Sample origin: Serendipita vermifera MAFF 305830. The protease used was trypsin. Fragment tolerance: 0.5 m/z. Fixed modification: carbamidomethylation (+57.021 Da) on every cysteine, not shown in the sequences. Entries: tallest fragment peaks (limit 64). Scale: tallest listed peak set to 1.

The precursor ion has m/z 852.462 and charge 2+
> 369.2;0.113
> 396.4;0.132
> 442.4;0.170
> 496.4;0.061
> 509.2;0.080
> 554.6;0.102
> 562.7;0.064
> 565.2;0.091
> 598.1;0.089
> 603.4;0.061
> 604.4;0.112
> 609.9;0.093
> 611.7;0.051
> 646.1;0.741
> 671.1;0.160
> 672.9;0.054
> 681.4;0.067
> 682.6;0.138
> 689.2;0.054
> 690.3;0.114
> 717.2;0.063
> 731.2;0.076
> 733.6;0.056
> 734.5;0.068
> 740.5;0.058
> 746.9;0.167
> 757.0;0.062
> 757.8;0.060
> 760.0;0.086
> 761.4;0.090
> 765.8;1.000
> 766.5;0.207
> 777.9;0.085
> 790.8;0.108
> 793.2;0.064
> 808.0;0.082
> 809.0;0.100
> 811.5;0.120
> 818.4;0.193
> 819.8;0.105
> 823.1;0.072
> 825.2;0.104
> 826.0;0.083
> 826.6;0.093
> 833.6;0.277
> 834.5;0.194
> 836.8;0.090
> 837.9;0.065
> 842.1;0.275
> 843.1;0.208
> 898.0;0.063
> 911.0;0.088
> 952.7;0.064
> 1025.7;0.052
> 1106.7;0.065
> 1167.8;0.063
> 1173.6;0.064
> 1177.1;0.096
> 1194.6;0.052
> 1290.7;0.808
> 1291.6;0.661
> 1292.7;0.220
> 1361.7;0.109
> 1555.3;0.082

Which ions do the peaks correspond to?
682.6 -> y6, 811.5 -> y7 +E, 1106.7 -> y10 +PVV, 1290.7 -> y12 +PS, 646.1 -> y12²⁺, 1361.7 -> y13 +A, 681.4 -> y13²⁺, 717.2 -> y14²⁺ +A, 809.0 -> y16²⁺ +SP, 369.2 -> y3-NH3, 1173.6 -> b13-NH3, 765.8 -> y15²⁺ or b16²⁺, 1291.6 -> y12 M+1

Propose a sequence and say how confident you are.
SSPAAPSPVVEAPKPNR (99%)